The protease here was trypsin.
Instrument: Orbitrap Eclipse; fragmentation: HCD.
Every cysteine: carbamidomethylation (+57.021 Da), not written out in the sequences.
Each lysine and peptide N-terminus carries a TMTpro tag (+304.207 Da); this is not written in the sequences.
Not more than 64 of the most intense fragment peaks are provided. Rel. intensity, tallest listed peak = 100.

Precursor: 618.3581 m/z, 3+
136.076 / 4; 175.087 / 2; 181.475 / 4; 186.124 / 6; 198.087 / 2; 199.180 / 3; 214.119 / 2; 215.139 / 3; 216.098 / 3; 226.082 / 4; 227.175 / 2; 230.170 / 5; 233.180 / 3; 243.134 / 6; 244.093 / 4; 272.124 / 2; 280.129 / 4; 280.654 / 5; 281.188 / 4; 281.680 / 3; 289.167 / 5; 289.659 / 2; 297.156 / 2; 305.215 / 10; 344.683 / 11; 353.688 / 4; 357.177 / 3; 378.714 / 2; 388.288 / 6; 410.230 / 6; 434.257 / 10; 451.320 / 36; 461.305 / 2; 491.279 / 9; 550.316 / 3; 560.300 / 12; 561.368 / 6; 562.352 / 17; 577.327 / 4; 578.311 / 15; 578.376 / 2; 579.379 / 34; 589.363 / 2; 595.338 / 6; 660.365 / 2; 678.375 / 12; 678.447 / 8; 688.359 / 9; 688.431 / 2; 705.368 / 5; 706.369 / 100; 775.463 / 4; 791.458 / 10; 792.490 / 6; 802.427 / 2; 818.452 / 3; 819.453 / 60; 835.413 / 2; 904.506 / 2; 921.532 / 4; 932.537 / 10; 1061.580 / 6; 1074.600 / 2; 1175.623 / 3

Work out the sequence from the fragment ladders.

With m/z 618.3581 and charge 3+, the precursor has a neutral mass of 1852.052 Da.

Reading from the C-terminal end, the y series starts at water plus a proton (19.018):
y1 451.320: +432.302 = K(+304.21)
y2 579.379: +128.059 = Q
y3 678.447: +99.068 = V
y4 792.490: +114.043 = N
y5 921.532: +129.042 = E
Taking the last y ion from MH+ leaves 931.53 = a gap of unknown composition

b series from the N-terminal end, starting value H+ (1.007):
b1 434.257: +433.250 = E with the terminal +304.21
b2 491.279: +57.022 = G
b3 578.311: +87.032 = S
b4 706.369: +128.058 = Q
b5 819.453: +113.084 = L/I
b6 932.537: +113.084 = L/I
b7 1061.580: +129.043 = E
b8 1175.623: +114.043 = N
Last b -> MH+ - H2O (whole peptide): 659.43 = a gap of unknown composition

The peptide that matches is EGSQLLENVQK, with a calculated mass of 1852.055 Da. The ladders do not distinguish L from I.

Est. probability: 99%
Peak assignments:
| m/z | ion |
|---|---|
| 186.124 | int. NV-CO |
| 198.087 | int. SQ-H2O |
| 199.180 | int. LL-CO |
| 214.119 | int. NV |
| 215.139 | int. LE-CO |
| 216.098 | int. SQ |
| 226.082 | int. EN-H2O |
| 227.175 | int. LL |
| 243.134 | int. LE |
| 244.093 | int. EN |
| 281.680 | y2-NH3++ |
| 305.215 | intact tag |
| 357.177 | int. LEN |
| 434.257 | b1 |
| 451.320 | y1 |
| 491.279 | b2 |
| 550.316 | a3 |
| 560.300 | b3-H2O |
| 561.368 | y2-H2O |
| 562.352 | y2-NH3 |
| 578.311 | b3 |
| 579.379 | y2 |
| 678.375 | a4 |
| 678.447 | y3 |
| 688.359 | b4-H2O |
| 706.369 | b4 |
| 775.463 | y4-NH3 |
| 791.458 | a5 |
| 792.490 | y4 |
| 802.427 | b5-NH3 |
| 819.453 | b5 |
| 904.506 | y5-NH3 |
| 921.532 | y5 |
| 932.537 | b6 |
| 1061.580 | b7 |
| 1175.623 | b8 |